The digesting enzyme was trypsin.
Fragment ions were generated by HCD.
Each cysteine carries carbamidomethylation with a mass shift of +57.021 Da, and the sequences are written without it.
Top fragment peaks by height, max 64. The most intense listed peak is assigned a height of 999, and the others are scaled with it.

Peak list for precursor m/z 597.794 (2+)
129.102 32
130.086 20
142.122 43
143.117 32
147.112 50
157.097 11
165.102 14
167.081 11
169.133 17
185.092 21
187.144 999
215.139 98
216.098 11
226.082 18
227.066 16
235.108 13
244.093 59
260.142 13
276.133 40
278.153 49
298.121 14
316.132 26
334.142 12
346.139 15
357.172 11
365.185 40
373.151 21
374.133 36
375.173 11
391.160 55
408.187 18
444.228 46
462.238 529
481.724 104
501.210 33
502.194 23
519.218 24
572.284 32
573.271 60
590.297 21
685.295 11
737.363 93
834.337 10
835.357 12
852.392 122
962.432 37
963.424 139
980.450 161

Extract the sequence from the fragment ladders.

From precursor m/z 597.794 and charge 2+, the neutral mass comes to 1193.573 Da.

We read the y series from the C-terminus, starting from water plus a proton (19.018):
y1 147.112: +128.094 = K
y2 278.153: +131.041 = M
y3 365.185: +87.032 = S
y4 462.238: +97.053 = P
y5 590.297: +128.059 = Q
y6 737.363: +147.066 = F
y7 852.392: +115.029 = D
y8 980.450: +128.058 = Q
Gap from the last y ion to MH+: 214.13 = a gap consistent with L/I + T

Result: [214.13 Da]QDFQPSMK, incomplete where a mass is shown.

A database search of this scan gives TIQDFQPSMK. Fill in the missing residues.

214.13 = TI (calculated 214.132)
The whole peptide comes to 1193.575 Da, against 1193.573 measured.

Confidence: very strong
Ion assignments: 187.144: a2+, 462.238: y4+, 980.450: y8+, 963.424: y8-NH3+, 852.392: y7+, 481.724: y8-H2O++, 215.139: b2+, 737.363: y6+, 573.271: y5-NH3+, 244.093: internal QD, 391.160: internal QDF, 147.112: y1+, 278.153: y2+, 444.228: y4-H2O+, 365.185: y3+, 276.133: internal FQ, 962.432: y8-H2O+, 129.102: y1-H2O+, 572.284: y5-H2O+, 316.132: internal PSM, 519.218: internal QDFQ, 185.092: internal PS, 590.297: y5+, 130.086: y1-NH3+, 298.121: internal PSM-H2O, 260.142: y2-H2O+, 835.357: y7-NH3+, 167.081: internal PS-H2O, 216.098: internal QD-CO, 157.097: internal PS-CO